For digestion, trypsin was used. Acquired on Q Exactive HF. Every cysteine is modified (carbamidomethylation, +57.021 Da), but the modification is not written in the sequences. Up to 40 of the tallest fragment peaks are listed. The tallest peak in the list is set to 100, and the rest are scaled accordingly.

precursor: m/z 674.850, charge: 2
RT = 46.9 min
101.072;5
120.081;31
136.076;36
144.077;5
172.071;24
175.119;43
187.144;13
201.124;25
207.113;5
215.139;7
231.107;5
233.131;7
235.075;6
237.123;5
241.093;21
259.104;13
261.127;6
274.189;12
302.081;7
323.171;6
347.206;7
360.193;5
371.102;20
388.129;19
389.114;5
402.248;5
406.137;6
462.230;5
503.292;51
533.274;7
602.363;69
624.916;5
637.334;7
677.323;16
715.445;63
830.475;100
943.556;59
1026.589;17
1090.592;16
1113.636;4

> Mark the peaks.
175.119 is y1 +R; 274.189 is y2 +V; 402.248 is y3 +Q; 503.292 is y4 +T; 602.363 is y5 +V; 715.445 is y6 +I; 830.475 is y7 +D; 943.556 is y8 +L; 1090.592 is y9 +M(ox); 172.071 is b2 +NG; 259.104 is b3 +S; 406.137 is b4 +M(ox); 1026.589 is y9-64; 241.093 is b3-18; 388.129 is b4-18; 389.114 is b4-17; 144.077 is a2; 231.107 is a3; 201.124 is int(VT); 233.131 is int(M(ox)L-28); 235.075 is int(SM(ox)); 261.127 is int(M(ox)L); 101.072 is imm(Q)

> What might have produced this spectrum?
NGSM(ox)LDIVTQVR, very high, 99%

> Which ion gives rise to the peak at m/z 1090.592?
Ion y9 is the peak at m/z 1090.592: the last 9 residues (MLDIVTQVR), charge 1+.